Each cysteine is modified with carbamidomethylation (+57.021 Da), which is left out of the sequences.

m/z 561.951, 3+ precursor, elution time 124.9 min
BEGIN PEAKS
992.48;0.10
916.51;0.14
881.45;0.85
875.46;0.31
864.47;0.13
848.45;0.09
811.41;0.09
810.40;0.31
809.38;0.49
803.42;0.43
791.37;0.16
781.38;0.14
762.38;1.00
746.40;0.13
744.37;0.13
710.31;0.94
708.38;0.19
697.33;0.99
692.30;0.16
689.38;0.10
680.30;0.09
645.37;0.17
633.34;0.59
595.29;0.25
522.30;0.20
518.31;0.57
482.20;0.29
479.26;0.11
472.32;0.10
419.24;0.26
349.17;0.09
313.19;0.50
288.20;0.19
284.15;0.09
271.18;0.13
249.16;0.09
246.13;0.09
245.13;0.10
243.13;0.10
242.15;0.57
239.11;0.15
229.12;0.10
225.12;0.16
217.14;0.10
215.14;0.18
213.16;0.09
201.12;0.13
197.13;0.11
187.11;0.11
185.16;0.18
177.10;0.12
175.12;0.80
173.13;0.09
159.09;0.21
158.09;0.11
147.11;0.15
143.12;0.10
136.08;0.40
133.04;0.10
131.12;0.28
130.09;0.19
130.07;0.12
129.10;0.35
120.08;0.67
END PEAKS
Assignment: HTQDIDVIEDVMLR
Confidence: confident
Formula: C71H118N20O25S | Theoretical neutral mass: 1682.8298 Da | Bonds covered: 11 of 13 | Taxon: Mus musculus | Neutral mass: 1682.831 Da
Peak annotations: y(6) at 762.38, b(6) at 710.31, y(1) at 175.12, y(5) at 633.34, y(4) at 518.31, b(7) at 809.38, y(7) at 875.46, b(4) at 482.20, y(3) at 419.24, b(5) at 595.29, y(2) at 288.20, int VI-CO at 185.16, int IE-CO at 215.14, b(7)-H2O at 791.37, b(6)-H2O at 692.30, int IE-H2O at 225.12, b(2) at 239.11, a(7) at 781.38, int DI-CO at 201.12, y(6)-H2O at 744.37, y(2)-NH3 at 271.18, y(1)-NH3 at 158.09, int DI at 229.12, int IE at 243.13, int VI at 213.16

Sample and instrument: This sample is of Mus musculus origin. Sample details: genotype: wild type. The digest was prepared with trypsin. Precursors were fragmented using HCD; instrument: Q Exactive Plus.